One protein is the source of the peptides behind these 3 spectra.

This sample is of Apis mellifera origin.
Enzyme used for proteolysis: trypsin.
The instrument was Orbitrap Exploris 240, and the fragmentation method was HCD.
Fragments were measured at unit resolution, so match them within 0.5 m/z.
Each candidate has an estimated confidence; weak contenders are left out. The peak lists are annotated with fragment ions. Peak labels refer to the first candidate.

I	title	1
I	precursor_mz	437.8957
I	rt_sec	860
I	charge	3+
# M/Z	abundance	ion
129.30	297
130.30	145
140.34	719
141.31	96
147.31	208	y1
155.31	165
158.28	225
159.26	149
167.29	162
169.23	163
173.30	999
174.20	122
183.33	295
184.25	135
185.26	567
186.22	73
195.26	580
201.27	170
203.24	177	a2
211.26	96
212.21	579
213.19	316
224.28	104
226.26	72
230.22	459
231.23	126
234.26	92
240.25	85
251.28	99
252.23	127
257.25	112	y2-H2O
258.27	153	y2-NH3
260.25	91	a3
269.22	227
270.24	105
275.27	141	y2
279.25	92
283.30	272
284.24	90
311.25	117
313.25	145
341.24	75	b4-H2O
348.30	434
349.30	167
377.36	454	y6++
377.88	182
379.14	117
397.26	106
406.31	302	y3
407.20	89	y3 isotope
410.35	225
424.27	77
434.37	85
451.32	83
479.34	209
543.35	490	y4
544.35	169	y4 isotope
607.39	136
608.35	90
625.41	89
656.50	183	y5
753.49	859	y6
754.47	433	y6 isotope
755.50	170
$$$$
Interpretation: ETGATVPLHMQK
Conf.: high, 99%
Also possible: none in contention

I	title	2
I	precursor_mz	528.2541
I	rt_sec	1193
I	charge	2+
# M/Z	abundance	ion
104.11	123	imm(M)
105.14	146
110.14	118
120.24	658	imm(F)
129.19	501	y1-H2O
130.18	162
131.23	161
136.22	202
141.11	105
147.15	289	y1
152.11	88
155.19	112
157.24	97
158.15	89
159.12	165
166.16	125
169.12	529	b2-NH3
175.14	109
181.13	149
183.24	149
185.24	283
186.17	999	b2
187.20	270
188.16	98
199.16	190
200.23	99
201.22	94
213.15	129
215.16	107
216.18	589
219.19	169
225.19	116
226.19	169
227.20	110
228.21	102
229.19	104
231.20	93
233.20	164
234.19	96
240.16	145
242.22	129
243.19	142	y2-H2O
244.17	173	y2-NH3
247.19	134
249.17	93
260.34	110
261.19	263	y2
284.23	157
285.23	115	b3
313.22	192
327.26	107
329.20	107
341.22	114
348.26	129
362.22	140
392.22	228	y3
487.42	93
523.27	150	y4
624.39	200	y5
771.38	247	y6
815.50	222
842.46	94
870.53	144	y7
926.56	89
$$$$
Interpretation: GQVFTMMNK
Conf.: high, 99%
Also possible: none in contention

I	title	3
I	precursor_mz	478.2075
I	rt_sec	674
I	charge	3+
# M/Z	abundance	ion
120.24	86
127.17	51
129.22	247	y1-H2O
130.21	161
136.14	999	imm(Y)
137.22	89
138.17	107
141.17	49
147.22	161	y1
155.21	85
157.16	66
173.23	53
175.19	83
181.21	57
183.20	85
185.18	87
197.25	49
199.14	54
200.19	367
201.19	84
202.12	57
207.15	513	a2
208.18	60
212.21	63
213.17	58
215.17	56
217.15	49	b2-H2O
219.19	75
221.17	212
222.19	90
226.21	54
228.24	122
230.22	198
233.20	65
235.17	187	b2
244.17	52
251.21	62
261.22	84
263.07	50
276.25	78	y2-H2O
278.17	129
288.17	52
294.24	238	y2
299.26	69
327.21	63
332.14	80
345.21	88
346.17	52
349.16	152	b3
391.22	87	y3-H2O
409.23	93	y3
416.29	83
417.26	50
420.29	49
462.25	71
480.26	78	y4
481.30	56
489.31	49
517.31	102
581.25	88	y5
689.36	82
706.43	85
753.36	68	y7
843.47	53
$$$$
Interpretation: AYNIAM(ox)GDTADM(ox)K
Conf.: high, 99%
Also possible: none in contention

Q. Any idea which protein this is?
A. Hexamerin 70b (Hex70b, Q6J4Q1).

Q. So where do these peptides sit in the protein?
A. GQVFTMMNK (92-100), AYNIAMGDTADMK (177-189), ETGATVPLHMQK (310-321).

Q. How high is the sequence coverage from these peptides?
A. Covered: 34 of 683 residues = 5%.